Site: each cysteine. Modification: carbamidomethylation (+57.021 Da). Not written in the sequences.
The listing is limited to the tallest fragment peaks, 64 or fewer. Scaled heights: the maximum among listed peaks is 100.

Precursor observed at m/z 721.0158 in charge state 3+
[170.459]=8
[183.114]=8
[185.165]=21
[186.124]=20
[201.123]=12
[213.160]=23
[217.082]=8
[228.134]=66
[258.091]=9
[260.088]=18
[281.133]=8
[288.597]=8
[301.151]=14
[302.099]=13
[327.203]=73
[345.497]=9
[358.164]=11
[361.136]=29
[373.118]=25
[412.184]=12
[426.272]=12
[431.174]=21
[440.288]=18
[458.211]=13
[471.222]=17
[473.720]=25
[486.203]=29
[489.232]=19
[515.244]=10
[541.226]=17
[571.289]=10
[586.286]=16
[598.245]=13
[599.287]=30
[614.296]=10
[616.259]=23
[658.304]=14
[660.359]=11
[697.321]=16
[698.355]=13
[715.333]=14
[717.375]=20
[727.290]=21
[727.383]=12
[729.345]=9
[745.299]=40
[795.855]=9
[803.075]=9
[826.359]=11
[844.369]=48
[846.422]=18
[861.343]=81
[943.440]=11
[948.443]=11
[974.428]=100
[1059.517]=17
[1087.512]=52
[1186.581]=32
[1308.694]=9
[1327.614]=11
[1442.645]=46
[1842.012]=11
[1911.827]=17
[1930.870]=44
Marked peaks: 213.160 y2-H2O; 260.088 b3; 301.151 int. GKD; 302.099 int. DAD; 327.203 int. TKP; 358.164 int. VEE; 361.136 b4; 373.118 int. PCD; 431.174 b8^2; 471.222 b5-H2O; 486.203 int. PCDL; 489.232 b5; 586.286 b6; 599.287 int. PCDLL; 660.359 y6; 698.355 int. PCDLLV; 717.375 y7; 846.422 y8; 861.343 b8; 974.428 b9; 1059.517 a10; 1087.512 b10; 1186.581 b11; 1930.870 b18
First choice: SGDTKPCDLLVEEGKDADVL
Conf.: 99%
Modified residues: only the fixed ones | Calculated mass: 2160.0256 Da | Intensity explained: 52% | Bonds covered: 12 of 19 | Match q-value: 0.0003 | Species: Caenorhabditis elegans | Order not shown by the fragments: S1-D3, C7-D8, K15-D18, V19-L20

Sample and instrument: The specimen is from Caenorhabditis elegans. Sample details: strain: syp-4::ha(ie29); gfp::cosa-1(meIs8); genotype: HA-tagged SYP-4, GFP-tagged COSA-1; material: meiotic nuclei from germline; time: young adult (48 hours after L1); medium: peptone-enriched nematode growth medium with E. coli OP50; treatment: bait: anti-HA antibody (SYP-4::HA); extract: anti-HA immunoprecipitation, in-gel digestion. Protease used: chymotrypsin.